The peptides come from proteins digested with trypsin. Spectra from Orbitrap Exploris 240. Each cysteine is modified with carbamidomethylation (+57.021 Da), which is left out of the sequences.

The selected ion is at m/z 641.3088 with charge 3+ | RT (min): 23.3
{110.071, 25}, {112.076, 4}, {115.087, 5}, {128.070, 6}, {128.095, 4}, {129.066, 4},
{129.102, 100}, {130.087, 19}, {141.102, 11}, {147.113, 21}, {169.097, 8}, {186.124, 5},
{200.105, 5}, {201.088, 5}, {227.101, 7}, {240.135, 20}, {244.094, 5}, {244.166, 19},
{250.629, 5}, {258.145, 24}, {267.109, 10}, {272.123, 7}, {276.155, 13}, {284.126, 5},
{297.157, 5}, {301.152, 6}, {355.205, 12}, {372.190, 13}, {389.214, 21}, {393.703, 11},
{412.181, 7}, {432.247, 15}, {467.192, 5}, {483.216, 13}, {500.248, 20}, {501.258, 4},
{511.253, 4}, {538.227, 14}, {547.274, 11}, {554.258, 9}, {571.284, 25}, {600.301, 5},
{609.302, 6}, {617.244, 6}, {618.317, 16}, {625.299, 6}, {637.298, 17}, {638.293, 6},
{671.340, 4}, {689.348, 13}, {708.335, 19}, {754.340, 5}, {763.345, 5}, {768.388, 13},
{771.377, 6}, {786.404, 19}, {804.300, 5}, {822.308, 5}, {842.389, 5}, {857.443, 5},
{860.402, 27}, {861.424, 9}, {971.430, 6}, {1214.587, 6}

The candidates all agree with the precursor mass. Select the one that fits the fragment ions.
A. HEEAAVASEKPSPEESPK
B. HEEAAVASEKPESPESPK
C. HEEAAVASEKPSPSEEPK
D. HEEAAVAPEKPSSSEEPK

HEEAAVAPEKPSSSEEPK, listed as D. Series b and y, matched ions: 8 for A, 8 for B, 8 for C and 10 for D.

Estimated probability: 99%
Matched peaks: {"y1": 147.11, "y2": 244.17, "y7": 763.35, "y8": 860.40, "y11": 1214.59, "b2": 267.11, "b4": 467.19, "b5": 538.23, "b6": 637.30, "b7": 708.34, "y1-18": 129.10, "y1-17": 130.09, "y8-18": 842.39, "b11-18^2": 571.28, "a6": 609.30, "int EAA": 272.12, "int PSSSEE": 617.24, "immonium H": 110.07}